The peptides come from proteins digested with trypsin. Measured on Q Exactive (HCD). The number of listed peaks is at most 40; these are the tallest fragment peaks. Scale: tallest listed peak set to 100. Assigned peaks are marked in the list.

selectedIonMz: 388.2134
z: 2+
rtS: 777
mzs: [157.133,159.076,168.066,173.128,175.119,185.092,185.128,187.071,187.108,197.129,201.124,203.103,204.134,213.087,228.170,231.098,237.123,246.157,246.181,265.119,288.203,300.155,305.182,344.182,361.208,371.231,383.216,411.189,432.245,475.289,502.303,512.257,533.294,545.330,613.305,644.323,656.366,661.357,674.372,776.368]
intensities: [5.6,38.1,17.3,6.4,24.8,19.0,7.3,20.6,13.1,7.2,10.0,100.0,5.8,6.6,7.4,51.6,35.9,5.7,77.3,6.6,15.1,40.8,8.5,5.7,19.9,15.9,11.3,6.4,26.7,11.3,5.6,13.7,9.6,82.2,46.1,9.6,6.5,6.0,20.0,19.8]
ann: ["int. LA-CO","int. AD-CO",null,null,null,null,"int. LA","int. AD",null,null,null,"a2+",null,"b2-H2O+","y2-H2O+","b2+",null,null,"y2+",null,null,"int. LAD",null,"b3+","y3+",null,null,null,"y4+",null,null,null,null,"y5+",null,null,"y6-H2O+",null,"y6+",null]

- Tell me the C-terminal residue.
  Lysine, i.e. K.

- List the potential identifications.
  TELADVK
Certainty: firm, 99%
Lower-ranked matches: none found

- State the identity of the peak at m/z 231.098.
  The ion at m/z 231.098 is b2+, corresponding to the first 2 residues (TE), charge 1+.

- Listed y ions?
  y2, y3, y4, y5 and y6.

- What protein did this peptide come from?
  Chlorophyll a-b binding protein, chloroplastic (LOC104249763, A0A1U7Z0W2, Nicotiana sylvestris), residues 107 to 113 (other genes whose proteins hold it: 1).

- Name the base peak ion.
  m/z 203.103 is labelled a2+, which refers to the first 2 residues (TE), charge 1+, minus CO.